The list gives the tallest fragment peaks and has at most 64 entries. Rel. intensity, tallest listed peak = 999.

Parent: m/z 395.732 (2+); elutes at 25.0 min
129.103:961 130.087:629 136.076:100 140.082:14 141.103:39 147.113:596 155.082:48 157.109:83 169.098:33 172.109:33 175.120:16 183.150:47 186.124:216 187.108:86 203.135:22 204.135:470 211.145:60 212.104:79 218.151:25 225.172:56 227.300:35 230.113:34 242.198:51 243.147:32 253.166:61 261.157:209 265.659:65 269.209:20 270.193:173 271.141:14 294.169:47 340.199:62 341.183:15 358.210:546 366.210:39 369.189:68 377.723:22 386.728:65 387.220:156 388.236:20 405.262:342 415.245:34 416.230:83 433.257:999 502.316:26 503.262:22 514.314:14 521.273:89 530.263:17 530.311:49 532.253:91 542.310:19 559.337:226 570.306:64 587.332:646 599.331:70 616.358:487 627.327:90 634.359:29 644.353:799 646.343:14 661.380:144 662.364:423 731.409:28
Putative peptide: RLYPGGK (very high, 99%)
Modifications: none
Molecular formula: C36H59N11O9
Bond coverage: 6 of 6
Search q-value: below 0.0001
Observed mass: 789.449 Da
Peak identities:
* 129.10 = y1-H2O
* 130.09 = y1-NH3
* 136.08 = Y immonium
* 147.11 = y1
* 155.08 = int. PG
* 186.12 = y2-H2O
* 187.11 = y2-NH3
* 204.14 = y2
* 212.10 = int. PGG
* 242.20 = a2
* 243.15 = y3-H2O
* 253.17 = b2-NH3
* 261.16 = y3
* 265.66 = b4++
* 270.19 = b2
* 294.17 = b5++
* 340.20 = y4-H2O
* 341.18 = y4-NH3
* 358.21 = y4
* 386.73 = prec-H2O++
* 387.22 = prec-NH3++
* 405.26 = a3
* 415.25 = b3-H2O
* 416.23 = b3-NH3
* 433.26 = b3
* 502.32 = a4
* 521.27 = y5
* 530.31 = b4
* 559.34 = a5
* 570.31 = b5-NH3
* 587.33 = b5
* 616.36 = a6
* 627.33 = b6-NH3
* 634.36 = y6
* 644.35 = b6

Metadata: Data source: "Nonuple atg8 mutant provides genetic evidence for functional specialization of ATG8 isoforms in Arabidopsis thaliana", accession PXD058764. Sampled organism(s): Arabidopsis thaliana. The sample: strain: Col-0; material: seedlings, 7-day-old; extract: streptavidin pull-down of biotinylated proteins, on-bead trypsin digest. The protease used was trypsin. The peptide ions were fragmented by HCD; the mass spectrometer was Orbitrap Exploris 480.